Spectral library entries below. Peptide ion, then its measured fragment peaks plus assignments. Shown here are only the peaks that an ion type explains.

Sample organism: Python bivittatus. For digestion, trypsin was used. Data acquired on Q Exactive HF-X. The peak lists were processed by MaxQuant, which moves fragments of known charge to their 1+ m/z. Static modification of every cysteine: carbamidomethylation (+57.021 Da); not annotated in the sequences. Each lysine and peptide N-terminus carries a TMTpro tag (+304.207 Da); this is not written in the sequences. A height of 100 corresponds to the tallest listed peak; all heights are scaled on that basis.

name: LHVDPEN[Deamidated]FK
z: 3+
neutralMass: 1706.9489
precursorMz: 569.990
mz: [110.072, 120.081, 185.092, 199.108, 209.140, 213.087, 227.103, 237.135, 305.214, 324.119, 342.129, 352.161, 376.225, 390.303, 418.298, 451.320, 457.157, 489.198, 498.278, 527.362, 555.357, 598.388, 626.430, 654.426, 696.387, 713.415, 769.452, 824.448, 842.457, 866.504, 921.499, 939.511, 1054.539, 1110.572]
ab: [48, 5, 5, 16, 2, 4, 14, 2, 11, 2, 11, 7, 1, 10, 65, 38, 1, 2, 2, 25, 95, 45, 6, 12, 2, 44, 100, 7, 13, 3, 4, 31, 3, 4]
ann: ["immonium H", "immonium F", "internal DP-CO", "internal PE-CO", "internal HV-CO", "internal DP", "internal PE", "internal HV", "cleaved tag", "internal DPE-H2O", "internal DPE", "internal HVD", "b4-H2O++", "a1", "b1", "y1", "internal DPEN[Deamidated]", "internal PEN[Deamidated]F", "b6++", "a2", "b2", "y2", "a3", "b3", "y3-NH3", "y3", "b4", "y4-H2O", "y4", "b5", "y5-H2O", "y5", "y6", "b7"]
ID confidence: firm

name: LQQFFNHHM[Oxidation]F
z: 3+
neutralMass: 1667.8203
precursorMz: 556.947
mz: [110.072, 120.081, 166.086, 247.130, 249.123, 252.109, 275.125, 285.101, 305.214, 313.122, 386.182, 389.168, 390.303, 399.178, 418.298, 450.180, 518.362, 523.241, 536.236, 546.248, 546.357, 587.239, 637.283, 646.421, 657.390, 674.416, 701.283, 784.353, 793.489, 804.458, 821.484, 848.351, 931.422, 968.553, 995.418, 1082.595, 1191.658, 1202.627, 1219.651]
ab: [38, 100, 4, 3, 9, 4, 10, 5, 22, 5, 15, 5, 16, 7, 84, 14, 5, 4, 6, 2, 67, 5, 6, 5, 5, 36, 5, 11, 3, 3, 7, 9, 7, 2, 3, 5, 3, 2, 5]
ann: ["immonium H", "immonium F", "y1", "internal HH-CO", "y2-CH4SO", "internal NH", "internal HH", "internal HM[Oxidation]", "cleaved tag", "y2", "y3-CH4SO", "internal NHH", "a1", "internal FNH", "b1", "y3", "a2", "y4-CH4SO", "internal FNHH", "internal FFNH", "b2", "y4", "y5-CH4SO", "a3", "b3-NH3", "b3", "y5", "y6-CH4SO", "a4", "b4-NH3", "b4", "y6", "y7-CH4SO", "b5", "y7", "b6", "a7", "b7-NH3", "b7"]
ID confidence: firm